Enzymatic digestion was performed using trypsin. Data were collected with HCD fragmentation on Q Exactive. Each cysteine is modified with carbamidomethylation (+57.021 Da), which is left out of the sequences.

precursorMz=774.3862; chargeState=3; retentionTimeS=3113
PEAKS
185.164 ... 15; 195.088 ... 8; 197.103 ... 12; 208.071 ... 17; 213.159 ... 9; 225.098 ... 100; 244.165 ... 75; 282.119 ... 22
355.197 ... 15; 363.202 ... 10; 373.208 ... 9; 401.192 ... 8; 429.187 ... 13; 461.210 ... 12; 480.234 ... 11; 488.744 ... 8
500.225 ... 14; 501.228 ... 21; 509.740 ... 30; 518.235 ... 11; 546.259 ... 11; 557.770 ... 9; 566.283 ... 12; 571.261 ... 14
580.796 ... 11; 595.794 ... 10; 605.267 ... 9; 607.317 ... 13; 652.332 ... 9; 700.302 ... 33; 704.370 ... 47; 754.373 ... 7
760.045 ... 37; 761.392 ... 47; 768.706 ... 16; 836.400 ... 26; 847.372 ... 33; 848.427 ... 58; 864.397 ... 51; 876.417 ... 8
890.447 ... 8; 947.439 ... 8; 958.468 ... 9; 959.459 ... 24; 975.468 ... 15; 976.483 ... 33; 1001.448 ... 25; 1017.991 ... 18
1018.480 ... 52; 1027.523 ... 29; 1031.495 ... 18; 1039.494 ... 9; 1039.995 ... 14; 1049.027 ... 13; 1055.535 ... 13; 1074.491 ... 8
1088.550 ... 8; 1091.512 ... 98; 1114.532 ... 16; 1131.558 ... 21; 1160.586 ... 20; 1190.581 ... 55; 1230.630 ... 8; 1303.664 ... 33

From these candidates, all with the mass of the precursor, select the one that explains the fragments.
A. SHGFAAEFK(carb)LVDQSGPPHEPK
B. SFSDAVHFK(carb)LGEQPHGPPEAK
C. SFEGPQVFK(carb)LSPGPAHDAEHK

A fits best. In terms of matched b and y ions, the counts are 28 for A, 0 for B and 1 for C.

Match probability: 0.90
What each peak is: 185.164 int LV-CO | 195.088 int HG | 197.103 a2 | 213.159 int LV | 225.098 b2 | 244.165 y2 | 282.119 b3 | 355.197 y3-H2O | 373.208 y3 | 401.192 a4 | 429.187 b4 | 480.234 y9-NH3++ | 488.744 y9++ | 500.225 b5 | 501.228 b9-NH3++ | 509.740 b9++ | 546.259 y10++ | 557.770 b10-NH3++ | 566.283 b10++ | 571.261 b6 | 595.794 y11++ | 607.317 y5 | 652.332 y12++ | 700.302 b7 | 704.370 y6 | 761.392 y7 | 768.706 precursor-NH3+++ | 847.372 b8 | 848.427 y8 | 958.468 y9-H2O | 959.459 y9-NH3 | 976.483 y9 | 1001.448 b9-NH3 | 1018.480 b9 | 1039.494 b19++ | 1039.995 b19++ iso1 | 1049.027 y19++ | 1074.491 y10-NH3 | 1091.512 y10 | 1114.532 b10-NH3 | 1131.558 b10 | 1190.581 y11 | 1230.630 b11 | 1303.664 y12